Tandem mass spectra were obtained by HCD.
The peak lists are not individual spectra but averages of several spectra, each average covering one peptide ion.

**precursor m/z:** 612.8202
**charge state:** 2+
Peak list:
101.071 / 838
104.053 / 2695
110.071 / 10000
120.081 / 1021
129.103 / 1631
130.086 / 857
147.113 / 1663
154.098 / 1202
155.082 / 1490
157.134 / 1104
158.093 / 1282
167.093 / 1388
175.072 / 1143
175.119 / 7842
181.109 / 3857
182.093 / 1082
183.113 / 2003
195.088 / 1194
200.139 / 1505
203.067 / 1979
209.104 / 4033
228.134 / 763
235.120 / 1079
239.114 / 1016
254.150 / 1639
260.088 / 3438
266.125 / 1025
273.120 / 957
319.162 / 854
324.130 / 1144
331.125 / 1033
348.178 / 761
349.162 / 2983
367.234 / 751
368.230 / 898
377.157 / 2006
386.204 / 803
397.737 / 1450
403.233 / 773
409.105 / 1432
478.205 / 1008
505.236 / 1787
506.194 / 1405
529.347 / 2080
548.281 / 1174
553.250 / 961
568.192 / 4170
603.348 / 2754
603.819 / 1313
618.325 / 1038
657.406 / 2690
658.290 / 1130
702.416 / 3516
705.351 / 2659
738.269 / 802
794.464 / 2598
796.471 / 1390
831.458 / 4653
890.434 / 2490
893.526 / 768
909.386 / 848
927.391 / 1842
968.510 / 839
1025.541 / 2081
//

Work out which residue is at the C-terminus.
R = arginine.

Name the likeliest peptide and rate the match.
{"QAGHEVTVIDR": "99%"}

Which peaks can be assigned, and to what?
175.12 y1, 403.23 y3, 603.35 y5, 702.42 y6, 831.46 y7, 968.51 y8, 1025.54 y9, 158.09 y1-NH3, 273.12 y2-NH3, 386.20 y3-NH3, 182.09 b2-H2O, 239.11 b3-H2O, 377.16 b4-NH3, 101.07 a1, 603.82 precursor-H2O^2, 266.13 internal-AGH, 324.13 internal-GHE, 110.07 imm. H

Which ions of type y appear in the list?
y1, y3, y5, y6, y7, y8 and y9.

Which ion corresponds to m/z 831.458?
mz=831.458; ion=y7; description=the last 7 residues (EVTVIDR), charge 1+

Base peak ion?
Assignment for m/z 110.071: imm. H, i.e. the immonium ion of histidine.